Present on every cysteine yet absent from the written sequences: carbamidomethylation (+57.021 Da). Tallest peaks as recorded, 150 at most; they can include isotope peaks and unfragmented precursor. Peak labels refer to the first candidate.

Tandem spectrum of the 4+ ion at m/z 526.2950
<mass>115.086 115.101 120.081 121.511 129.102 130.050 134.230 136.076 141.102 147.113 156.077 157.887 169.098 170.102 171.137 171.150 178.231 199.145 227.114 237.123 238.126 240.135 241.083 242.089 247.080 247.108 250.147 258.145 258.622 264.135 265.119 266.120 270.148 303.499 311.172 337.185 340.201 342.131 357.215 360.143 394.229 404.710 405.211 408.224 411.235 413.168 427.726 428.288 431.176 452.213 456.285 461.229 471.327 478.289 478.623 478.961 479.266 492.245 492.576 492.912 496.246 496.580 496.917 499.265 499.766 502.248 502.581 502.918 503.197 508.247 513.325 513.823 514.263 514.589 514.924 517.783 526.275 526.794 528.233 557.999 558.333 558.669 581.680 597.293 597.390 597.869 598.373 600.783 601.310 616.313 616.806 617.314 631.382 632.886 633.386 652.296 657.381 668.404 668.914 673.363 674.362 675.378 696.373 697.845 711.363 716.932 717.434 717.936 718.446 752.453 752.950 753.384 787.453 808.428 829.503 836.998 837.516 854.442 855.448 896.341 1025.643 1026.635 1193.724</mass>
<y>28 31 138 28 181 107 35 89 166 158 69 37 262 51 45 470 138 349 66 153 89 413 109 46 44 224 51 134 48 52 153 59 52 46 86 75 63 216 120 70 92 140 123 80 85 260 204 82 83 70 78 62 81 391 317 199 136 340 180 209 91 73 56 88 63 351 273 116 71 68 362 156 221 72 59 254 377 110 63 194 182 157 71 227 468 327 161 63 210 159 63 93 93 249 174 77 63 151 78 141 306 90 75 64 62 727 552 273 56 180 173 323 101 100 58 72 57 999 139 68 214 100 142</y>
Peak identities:
147.113 → y_1
471.327 → y_4
829.503 → y_7
1025.643 → y_9
513.325 → y_9 2+
1193.724 → y_11
632.886 → y_12 2+
668.404 → y_13 2+
716.932 → y_14 2+
478.289 → y_14 3+
752.453 → y_15 2+
557.999 → y_17 3+
581.680 → y_18 3+
130.050 → b_1
360.143 → b_3
431.176 → b_4
528.233 → b_5
129.102 → y_1-H2O
456.285 → y_8-NH3 2+
241.083 → b_2-H2O
342.131 → b_3-H2O
413.168 → b_4-H2O
652.296 → b_7-H2O
240.135 → APA internal
270.148 → TAP internal
311.172 → APAA internal
337.185 → PAAP internal
357.215 → VEK internal
408.224 → PAAPA internal
479.266 → PAAPAA internal
478.623 → y_14 3+ isotope
478.961 → y_14 3+ 2nd isotope
513.823 → y_9 2+ isotope
558.333 → y_17 3+ isotope
558.669 → y_17 3+ 2nd isotope
633.386 → y_12 2+ isotope
717.434 → y_14 2+ isotope
717.936 → y_14 2+ 2nd isotope
752.950 → y_15 2+ isotope
Putative peptide: [+42.0106]-SETAPAAPAAPAPVEKTPVKK [0.99]
PTMs: acetylation on the N-terminus
Elemental formula: C94H156N24O30
Theoretical neutral mass: 2101.1419 Da
Precursor mass error: +4.3 ppm
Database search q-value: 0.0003
Neutral mass: 2101.151 Da

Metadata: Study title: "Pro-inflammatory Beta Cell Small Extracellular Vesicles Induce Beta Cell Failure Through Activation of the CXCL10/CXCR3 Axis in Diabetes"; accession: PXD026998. Biological source: Mus musculus. Pelleted small EVs lysed in 2% SDS, BCA quantified, trypsin digested overnight; nanoLC-MS/MS on Orbitrap Fusion Lumos in data-dependent mode; MaxQuant/Andromeda search against mouse SwissProt, label-free with match between runs. Sample conditions: strain: MIN6; material: small extracellular vesicles from beta cells; treatment: pro-inflammatory cytokines. Digestion was done with trypsin. Which instrument and fragmentation? Orbitrap Fusion Lumos and HCD.